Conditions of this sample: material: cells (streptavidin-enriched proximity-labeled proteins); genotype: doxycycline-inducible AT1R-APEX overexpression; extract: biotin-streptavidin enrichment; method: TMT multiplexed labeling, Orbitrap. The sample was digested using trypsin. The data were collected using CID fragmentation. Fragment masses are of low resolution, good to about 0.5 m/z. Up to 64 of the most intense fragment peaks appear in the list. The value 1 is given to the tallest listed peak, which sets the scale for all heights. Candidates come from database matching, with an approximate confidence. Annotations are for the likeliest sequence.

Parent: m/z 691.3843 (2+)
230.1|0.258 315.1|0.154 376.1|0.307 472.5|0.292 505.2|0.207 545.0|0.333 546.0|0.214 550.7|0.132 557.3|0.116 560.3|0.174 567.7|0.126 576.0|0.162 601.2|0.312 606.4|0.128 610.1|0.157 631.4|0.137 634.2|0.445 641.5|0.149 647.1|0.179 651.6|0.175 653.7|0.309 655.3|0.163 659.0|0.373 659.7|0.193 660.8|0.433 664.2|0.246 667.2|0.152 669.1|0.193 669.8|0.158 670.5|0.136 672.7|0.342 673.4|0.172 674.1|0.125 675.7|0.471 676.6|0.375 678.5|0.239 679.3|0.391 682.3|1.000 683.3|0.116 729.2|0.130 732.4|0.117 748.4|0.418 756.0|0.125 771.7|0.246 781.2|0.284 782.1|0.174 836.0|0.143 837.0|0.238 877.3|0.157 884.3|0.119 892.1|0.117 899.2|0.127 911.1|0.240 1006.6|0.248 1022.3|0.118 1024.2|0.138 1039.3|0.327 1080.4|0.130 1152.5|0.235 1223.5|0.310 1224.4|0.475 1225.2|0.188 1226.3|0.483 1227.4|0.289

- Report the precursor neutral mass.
  It comes to 1380.754 Da, via (m/z − 1.00728) × 2.

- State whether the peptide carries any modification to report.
  Yes, specifically a TMT 6/10/11-plex tag on the N-terminus and a TMT 6/10/11-plex tag on K7.

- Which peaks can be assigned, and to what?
  * 315.1 = a1
* 376.1 = y1
* 505.2 = y2
* 601.2 = b3
* 634.2 = y3
* 682.3 = p-H2O++
* 748.4 = b4
* 781.2 = y4
* 782.1 = y4 iso1
* 877.3 = b5
* 1022.3 = y6-NH3
* 1039.3 = y6

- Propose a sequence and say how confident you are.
  [+229.1629]-LEEFEEK[+229.1629] (99%)